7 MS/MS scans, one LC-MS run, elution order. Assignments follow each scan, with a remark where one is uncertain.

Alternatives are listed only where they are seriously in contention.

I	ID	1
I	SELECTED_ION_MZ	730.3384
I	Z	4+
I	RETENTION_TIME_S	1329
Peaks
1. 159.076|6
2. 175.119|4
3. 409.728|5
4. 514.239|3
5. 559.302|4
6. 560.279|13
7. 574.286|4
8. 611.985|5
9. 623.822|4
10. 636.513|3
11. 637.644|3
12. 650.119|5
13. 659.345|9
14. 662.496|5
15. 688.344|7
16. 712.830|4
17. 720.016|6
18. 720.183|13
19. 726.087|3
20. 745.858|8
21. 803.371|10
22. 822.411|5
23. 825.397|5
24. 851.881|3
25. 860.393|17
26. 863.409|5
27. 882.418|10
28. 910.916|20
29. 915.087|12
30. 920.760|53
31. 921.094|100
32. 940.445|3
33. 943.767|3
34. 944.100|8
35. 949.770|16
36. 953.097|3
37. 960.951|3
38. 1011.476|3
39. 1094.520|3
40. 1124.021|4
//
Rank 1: ASN(+0.98)GNARPETVTNDDEEALDEETKRR - 80% / ASNGN(+0.98)ARPETVTNDDEEALDEETKRR - 15%
These differ only in where the modification sits.
Peak labels (best match): 175.119 y1 | 409.728 y6^2 | 559.302 y9^2 | 623.822 y10^2 | 688.344 y11^2 | 745.858 y12^2 | 803.371 y13^2 | 860.393 y14^2 | 910.916 y15^2 | 1124.021 y19^2 | 825.397 y21^3 | 863.409 y22^3 | 882.418 y23^3 | 920.760 y24^3 | 949.770 y25^3 | 159.076 b2 | 851.881 y14-NH3^2 | 726.087 p-NH3^4 | 921.094 y24^3 13C

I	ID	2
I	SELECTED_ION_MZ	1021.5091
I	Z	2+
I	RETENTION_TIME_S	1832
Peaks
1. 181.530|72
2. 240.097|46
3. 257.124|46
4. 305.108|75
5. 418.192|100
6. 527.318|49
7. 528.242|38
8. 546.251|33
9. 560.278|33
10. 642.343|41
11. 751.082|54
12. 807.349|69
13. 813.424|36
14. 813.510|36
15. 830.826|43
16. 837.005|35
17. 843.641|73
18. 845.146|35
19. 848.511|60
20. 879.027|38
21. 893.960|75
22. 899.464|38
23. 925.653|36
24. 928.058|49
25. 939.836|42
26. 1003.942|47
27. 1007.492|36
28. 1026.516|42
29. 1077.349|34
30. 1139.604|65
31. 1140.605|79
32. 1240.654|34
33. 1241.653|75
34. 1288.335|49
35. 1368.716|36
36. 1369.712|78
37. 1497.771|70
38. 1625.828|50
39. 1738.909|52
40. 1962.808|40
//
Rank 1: GKVEIDQQQLTQQQLN(+0.98)GN - 85% / GKVEIDQQQLTQQQLNGN(+0.98) - 15%
These differ only in where the modification sits.
Molecular formula: C84H140N26O33
Peak labels (best match): 305.108 y3 | 418.192 y4 | 546.251 y5 | 527.318 b5 | 642.343 b6 | 1026.516 b9 | 1139.604 b10 | 1240.654 b11 | 1368.716 b12 | 1140.605 b10 13C

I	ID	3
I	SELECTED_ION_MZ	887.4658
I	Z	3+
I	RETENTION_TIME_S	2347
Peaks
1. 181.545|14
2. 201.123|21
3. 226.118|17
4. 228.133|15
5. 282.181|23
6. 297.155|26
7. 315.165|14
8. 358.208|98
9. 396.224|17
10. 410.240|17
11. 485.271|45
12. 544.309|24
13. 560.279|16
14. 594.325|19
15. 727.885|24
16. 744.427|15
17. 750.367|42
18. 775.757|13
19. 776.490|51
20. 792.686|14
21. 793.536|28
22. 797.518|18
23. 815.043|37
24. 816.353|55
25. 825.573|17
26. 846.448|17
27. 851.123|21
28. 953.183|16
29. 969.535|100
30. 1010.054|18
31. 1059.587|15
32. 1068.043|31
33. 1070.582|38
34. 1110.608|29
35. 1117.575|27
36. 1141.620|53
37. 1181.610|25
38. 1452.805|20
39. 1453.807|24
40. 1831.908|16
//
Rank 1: LSVGAVS(+79.97)SKPTTPTIATPQTVSVPNK - 25% / LSVGAVSSKPTT(+79.97)PTIATPQTVSVPNK - 25% / LSVGAVSS(+79.97)KPTTPTIATPQTVSVPNK - 20% / LSVGAVSSKPT(+79.97)TPTIATPQTVSVPNK - 5% / something unlisted - 25%
These differ only in where the modification sits.
Peak labels (best match): 358.208 y3 | 544.309 y5 | 744.427 y7 | 969.535 y9 | 485.271 y9^2 | 1070.582 y10 | 1141.620 y11 | 1452.805 y14 | 201.123 b2 | 282.181 b3-H2O | 410.240 b5-H2O | 1110.608 b12-H3PO4 | 1010.054 b21-H3PO4^2 | 226.118 internal PQ | 228.133 internal VGA | 315.165 internal SVGA | 1453.807 y14 13C

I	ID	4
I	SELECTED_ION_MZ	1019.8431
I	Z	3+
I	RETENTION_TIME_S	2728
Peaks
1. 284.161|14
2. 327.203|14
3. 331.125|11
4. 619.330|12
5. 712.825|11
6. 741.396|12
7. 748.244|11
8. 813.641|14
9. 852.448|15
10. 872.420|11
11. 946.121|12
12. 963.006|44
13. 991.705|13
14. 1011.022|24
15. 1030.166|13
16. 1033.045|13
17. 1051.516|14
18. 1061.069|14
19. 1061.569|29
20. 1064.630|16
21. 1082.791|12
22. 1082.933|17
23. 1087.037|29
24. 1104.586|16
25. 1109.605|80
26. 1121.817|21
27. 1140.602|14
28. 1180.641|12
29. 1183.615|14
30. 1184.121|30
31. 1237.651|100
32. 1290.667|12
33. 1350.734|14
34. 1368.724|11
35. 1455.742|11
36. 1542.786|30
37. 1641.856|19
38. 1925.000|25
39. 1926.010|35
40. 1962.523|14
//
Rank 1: SSSSEGGVSASPVPSVVSSSTAPSALHTLQSR picked at isotope +1 - 90%
Molecular formula: C126H210N38O50; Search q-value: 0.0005
Peak labels: 741.396 y6 | 1109.605 y10 | 1180.641 y11 | 1368.724 y13 | 1455.742 y14 | 1542.786 y15 | 1641.856 y16 | 1925.000 y19 | 963.006 y19^2 | 1061.069 y21^2 | 1104.586 y22^2 | 1183.615 y24^2 | 331.125 b4-H2O | 284.161 internal SPV | 1061.569 y21^2 13C | 1184.121 y24^2 13C | 1926.010 y19 13C

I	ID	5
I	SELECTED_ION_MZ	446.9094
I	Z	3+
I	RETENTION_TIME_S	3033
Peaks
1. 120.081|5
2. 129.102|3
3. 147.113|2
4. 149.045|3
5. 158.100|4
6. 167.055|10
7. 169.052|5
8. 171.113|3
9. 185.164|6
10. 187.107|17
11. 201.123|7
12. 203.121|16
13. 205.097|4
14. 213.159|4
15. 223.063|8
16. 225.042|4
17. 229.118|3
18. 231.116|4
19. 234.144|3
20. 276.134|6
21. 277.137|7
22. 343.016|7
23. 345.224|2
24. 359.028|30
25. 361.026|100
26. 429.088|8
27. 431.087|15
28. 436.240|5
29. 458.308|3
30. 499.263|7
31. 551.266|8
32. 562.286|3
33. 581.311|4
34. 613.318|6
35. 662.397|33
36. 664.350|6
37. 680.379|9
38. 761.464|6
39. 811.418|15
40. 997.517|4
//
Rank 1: IDLK(+58.01)FIDTTSK - 75% / something unlisted - 25%
Peak labels: 147.113 y1 | 234.144 y2 | 436.240 y4 | 551.266 y5 | 276.134 y5^2 | 664.350 y6 | 811.418 y7 | 997.517 y8 | 499.263 y8^2 | 613.318 y10^2 | 229.118 b2 | 129.102 y1-H2O | 201.123 a2 | 120.081 F immonium

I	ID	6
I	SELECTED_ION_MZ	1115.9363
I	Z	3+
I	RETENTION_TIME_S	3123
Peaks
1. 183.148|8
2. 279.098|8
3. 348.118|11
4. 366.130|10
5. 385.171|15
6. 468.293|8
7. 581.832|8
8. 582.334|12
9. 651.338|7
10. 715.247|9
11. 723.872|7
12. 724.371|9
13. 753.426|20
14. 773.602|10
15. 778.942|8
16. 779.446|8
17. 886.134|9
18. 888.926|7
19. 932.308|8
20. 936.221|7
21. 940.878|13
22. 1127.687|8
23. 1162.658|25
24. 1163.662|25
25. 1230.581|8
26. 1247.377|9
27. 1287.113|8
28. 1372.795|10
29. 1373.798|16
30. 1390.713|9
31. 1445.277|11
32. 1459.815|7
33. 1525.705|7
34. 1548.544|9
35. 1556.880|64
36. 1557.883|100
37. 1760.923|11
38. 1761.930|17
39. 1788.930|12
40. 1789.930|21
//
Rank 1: GSVPSPSPRPQALDATQVPSPLPLAQPSTPPVR picked at isotope +1 - 60% / something unlisted - 40%
Peak labels: 468.293 y4 | 753.426 y7 | 1162.658 y11 | 581.832 y11^2 | 1372.795 y13 | 1459.815 y14 | 1556.880 y15 | 778.942 y15^2 | 1788.930 b18 | 1760.923 a18 | 582.334 y11^2 13C | 779.446 y15^2 13C | 1163.662 y11 13C | 1373.798 y13 13C | 1557.883 y15 13C | 1761.930 a18 13C | 1789.930 b18 13C

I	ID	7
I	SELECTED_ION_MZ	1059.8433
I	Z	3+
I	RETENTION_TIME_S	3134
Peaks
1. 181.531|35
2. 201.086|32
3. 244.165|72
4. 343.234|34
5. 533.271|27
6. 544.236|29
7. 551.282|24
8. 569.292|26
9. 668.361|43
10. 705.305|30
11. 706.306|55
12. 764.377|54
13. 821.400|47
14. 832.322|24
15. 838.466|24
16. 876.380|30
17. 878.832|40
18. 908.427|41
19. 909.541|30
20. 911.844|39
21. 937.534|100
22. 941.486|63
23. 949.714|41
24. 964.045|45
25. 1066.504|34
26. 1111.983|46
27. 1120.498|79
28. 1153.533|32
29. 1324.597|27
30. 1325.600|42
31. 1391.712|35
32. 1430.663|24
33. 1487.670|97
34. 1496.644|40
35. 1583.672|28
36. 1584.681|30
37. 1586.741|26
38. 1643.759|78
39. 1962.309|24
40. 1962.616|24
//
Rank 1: VGLPSPSSLVPGSSSQLSGN(+0.98)GNSGTSGPSGSTTSK picked at isotope +1 - 85% / VGLPSPSSLVPGSSSQLSGNGN(+0.98)SGTSGPSGSTTSK picked at isotope +1 - 5%
Molecular formula: C129H214N38O55
Peak labels (best match): 764.377 y8 | 821.400 y9 | 908.427 y10 | 1066.504 y12 | 1153.533 y13 | 1324.597 y15 | 1496.644 y17 | 1583.672 y18 | 1120.498 y25^2 | 838.466 b9 | 937.534 b10 | 1111.983 y25-NH3^2 | 909.541 a10 | 544.236 internal PGSSSQ | 569.292 internal PSPSSL | 1325.600 y15 13C | 1584.681 y18 13C

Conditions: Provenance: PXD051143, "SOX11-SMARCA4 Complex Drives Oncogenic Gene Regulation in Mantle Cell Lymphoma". Sample: Homo sapiens. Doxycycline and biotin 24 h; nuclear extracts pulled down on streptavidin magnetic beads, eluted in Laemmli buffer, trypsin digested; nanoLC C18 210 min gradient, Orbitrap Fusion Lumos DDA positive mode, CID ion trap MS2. The sample: strain: JVM2; material: nuclear protein extract; genotype: BioID2-SOX11 fusion; treatment: doxycycline 0.1 ug/mL and biotin 50 uM; time: 24 h; extract: streptavidin pull-down of biotinylated proteins. The proteins underwent trypsin digestion. MS instrument: Orbitrap Fusion Lumos | fragmentation: HCD.